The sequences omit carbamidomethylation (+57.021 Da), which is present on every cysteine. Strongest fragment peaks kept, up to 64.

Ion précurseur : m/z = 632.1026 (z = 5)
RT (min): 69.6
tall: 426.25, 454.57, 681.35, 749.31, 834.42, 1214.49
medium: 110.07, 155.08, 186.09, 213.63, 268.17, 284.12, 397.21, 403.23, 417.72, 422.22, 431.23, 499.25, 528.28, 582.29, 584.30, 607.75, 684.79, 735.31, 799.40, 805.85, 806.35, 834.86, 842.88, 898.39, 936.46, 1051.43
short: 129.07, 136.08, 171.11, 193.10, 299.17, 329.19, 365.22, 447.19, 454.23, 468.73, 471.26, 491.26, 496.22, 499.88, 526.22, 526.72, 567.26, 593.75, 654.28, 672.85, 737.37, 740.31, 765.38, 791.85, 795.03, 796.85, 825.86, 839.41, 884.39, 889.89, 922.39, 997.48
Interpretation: ATGEHASMHEYPGELGQPPGLYPSSHPPGR (0.99)
PTMs: none; Chemical formula: C138H202N40O44S; Calculated monoisotopic mass: 3155.4519 Da; Precursor mass error: +7.8 ppm; Matched intensity: 88%; Backbone bonds with an ion: 16 of 29; Protein match: Voltage-dependent L-type calcium channel subunit beta-1 (CACNB1, Q02641); Species: Homo sapiens; Neutral mass: 3155.477 Da
Ions assigned: {"y13+++": 454.57, "y13++": 681.35, "b14++": 749.31, "y4": 426.25, "y8": 834.42, "b11": 1214.49, "b15++ isotope": 806.35, "b15++": 805.85, "b17++": 898.39, "y12+++": 422.22, "int PGE": 284.12, "b11++": 607.75, "y8++": 417.72, "int GQ": 186.09, "int PGL": 268.17, "b10": 1051.43, "y4++": 213.63, "int PGELGQ": 582.29, "b13++": 684.79, "b2-H2O": 155.08, "y9++": 499.25, "int PGLY": 431.23, "imm. H": 110.07, "y11++": 584.30, "int PGEL": 397.21, "int PPGLY": 528.28, "y9": 997.48, "y3": 329.19, "b14+++": 499.88, "int PGELG": 454.23, "b10++ isotope": 526.72, "int PPGL": 365.22, "y15-NH3++": 765.38, "b6": 567.26, "b10++": 526.22, "b9": 922.39, "int LGQ": 299.17, "int EYPG": 447.19, "imm. Y": 136.08, "b15-H2O++": 796.85, "b17-NH3++": 889.89, "b14-H2O++": 740.31, "y7": 737.37, "b5": 496.22, "int LG": 171.11}

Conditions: Sample: Homo sapiens. The protein sample was treated with trypsin for digestion. The spectra were recorded with HCD fragmentation.